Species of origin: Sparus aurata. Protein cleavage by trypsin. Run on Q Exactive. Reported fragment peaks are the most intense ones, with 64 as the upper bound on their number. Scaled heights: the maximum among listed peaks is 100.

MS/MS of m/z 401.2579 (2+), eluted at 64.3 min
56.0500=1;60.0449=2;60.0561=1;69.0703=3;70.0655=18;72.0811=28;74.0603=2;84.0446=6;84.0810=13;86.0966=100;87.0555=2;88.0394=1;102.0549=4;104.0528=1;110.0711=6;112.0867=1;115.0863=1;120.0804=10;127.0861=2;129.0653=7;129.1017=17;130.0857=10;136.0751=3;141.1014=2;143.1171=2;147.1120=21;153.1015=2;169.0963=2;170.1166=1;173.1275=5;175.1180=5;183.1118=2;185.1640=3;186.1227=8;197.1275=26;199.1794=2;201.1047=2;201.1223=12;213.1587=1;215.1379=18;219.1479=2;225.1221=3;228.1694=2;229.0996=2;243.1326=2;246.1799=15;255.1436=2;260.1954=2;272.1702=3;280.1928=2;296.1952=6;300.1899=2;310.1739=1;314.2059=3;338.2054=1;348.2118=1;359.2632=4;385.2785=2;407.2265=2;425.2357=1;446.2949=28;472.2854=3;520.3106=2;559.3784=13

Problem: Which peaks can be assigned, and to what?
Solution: 147.1120 y1, 246.1799 y2, 359.2632 y3, 446.2949 y4, 559.3784 y5, 280.1928 y5(2+), 243.1326 b2, 129.1017 y1-H2O, 130.0857 y1-NH3, 228.1694 y2-H2O, 225.1221 b2-H2O, 338.2054 b3-H2O, 425.2357 b4-H2O, 102.0549 a1, 215.1379 a2, 173.1275 internal-IS-CO, 183.1118 internal-IS-H2O, 185.1640 internal-LV-CO, 201.1223 internal-IS, 213.1587 internal-LV, 296.1952 internal-IIS-H2O, 300.1899 internal-SLV, 314.2059 internal-IIS, 60.0449 imm S, 72.0811 imm V, 84.0446 imm E-H2O, 84.0810 imm K-NH3, 86.0966 imm L/I

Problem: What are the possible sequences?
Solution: EIISLVK, 95%

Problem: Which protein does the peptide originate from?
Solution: VIT domain-containing protein (LOC115566878, A0A671W195), residues 396 to 402; the same sequence is also encoded elsewhere (other genes: 2).

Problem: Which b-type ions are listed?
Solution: b2.

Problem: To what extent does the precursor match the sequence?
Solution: Theoretical m/z = 401.2577, thus error = +0.6 ppm.